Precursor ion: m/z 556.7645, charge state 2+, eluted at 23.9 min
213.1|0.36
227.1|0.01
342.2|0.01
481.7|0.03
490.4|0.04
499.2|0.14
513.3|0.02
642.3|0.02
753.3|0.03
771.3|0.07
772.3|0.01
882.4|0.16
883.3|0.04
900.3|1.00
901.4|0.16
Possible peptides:
#1 ERLNEEEPP - 99%
PTMs: none | Formula: C46H73N13O19 | Precursor error: -0.1 ppm | Matched intensity: 96% | Bond coverage: 5 of 8 | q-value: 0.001 | From protein: E3 ubiquitin-protein ligase RNF26 (RNF26, Q9BY78) | Residues: 354-362 | Residues the ladder does not order: E1-N4
Fragment matches: 213.1 y2 | 342.2 y3 | 490.4 b8-H2O(2+) | 499.2 b8(2+) | 513.3 b4 | 642.3 b5 | 753.3 b6-H2O | 771.3 b6 | 772.3 b6 iso1 | 882.4 b7-H2O | 900.3 b7 | 901.4 b7 iso1

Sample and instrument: The sample originates from Homo sapiens. Conditions of this sample: material: gel band from GST pull-down; extract: in-gel tryptic digest of silver-stained SDS-PAGE band. The protease here was trypsin. Tandem mass spectra were obtained on LTQ FT Ultra by means of CID fragmentation. Fragment m/z values are accurate only to about 0.5.